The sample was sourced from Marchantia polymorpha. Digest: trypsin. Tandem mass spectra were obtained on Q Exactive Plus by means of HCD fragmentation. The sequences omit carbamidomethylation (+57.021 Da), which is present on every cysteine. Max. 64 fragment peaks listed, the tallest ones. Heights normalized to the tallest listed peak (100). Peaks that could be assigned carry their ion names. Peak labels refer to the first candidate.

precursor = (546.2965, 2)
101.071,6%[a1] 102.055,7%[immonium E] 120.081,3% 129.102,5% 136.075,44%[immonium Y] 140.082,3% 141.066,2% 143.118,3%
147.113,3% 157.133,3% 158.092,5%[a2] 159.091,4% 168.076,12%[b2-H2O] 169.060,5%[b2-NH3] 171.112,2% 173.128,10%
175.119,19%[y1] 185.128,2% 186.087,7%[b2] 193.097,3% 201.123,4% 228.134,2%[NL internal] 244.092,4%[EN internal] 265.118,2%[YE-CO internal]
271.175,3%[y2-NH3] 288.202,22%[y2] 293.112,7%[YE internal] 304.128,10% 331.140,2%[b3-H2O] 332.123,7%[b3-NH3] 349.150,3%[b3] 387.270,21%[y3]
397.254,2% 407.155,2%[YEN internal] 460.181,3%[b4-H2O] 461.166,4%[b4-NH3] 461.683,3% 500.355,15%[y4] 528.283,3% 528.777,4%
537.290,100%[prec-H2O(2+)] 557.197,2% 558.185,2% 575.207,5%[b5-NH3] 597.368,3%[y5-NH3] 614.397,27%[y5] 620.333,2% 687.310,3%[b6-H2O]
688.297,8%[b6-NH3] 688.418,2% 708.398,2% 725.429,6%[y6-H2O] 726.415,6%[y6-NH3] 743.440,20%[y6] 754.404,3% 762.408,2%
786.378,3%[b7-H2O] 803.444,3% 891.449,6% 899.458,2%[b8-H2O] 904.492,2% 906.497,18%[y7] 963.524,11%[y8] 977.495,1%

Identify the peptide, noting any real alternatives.
#1 QGYENLVLR, secure, 99%

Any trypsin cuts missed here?
Missed sites: 0.

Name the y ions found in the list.
y1, y2, y3, y4, y5, y6, y7 and y8.

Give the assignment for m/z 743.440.
The peak at m/z 743.440 is y6: the last 6 residues (ENLVLR), charge 1+.